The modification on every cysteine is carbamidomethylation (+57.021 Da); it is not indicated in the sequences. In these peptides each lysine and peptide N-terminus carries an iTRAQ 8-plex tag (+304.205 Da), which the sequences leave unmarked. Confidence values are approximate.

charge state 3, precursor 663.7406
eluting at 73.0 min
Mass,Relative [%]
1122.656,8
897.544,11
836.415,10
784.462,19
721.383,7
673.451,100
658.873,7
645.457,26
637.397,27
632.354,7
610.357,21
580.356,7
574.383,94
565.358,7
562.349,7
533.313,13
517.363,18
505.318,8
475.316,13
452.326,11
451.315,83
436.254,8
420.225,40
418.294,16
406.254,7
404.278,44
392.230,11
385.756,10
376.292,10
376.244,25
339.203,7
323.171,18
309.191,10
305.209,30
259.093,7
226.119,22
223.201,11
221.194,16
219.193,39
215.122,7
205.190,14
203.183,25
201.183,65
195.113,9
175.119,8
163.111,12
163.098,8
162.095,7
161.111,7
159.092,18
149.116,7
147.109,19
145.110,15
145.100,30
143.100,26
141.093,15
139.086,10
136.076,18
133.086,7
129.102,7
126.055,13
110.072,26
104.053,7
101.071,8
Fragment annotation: 451.32 is y1, 637.40 is y2, 784.46 is y3, 897.54 is y4, 1122.66 is y6, 610.36 is y7++, 404.28 is b1, 517.36 is b2, 574.38 is b3, 673.45 is b4, 645.46 is a4, 323.17 is int. PPQ, 339.20 is int. PQI, 420.23 is int. PPPQ, 436.25 is int. PPQI, 101.07 is immonium Q, 159.09 is immonium W, 305.21 is cleaved tag
Potential peptides:
1. VLGVPPPQIFWK (confidence 99%)
Mods: only the fixed ones | Molecular formula: C84[13C]14H153N21[15N]2O20 | Error: -3.7 ppm | Bonds covered: 10 of 11 | Order not fixed by the main ion series: P7-Q8

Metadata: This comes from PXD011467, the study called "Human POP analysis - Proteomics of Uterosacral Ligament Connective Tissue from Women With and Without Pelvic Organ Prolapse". Organism of origin: Homo sapiens. Experimental condition: material: uterosacral ligament connective tissue. The protease here was trypsin. The instrument used was Q Exactive.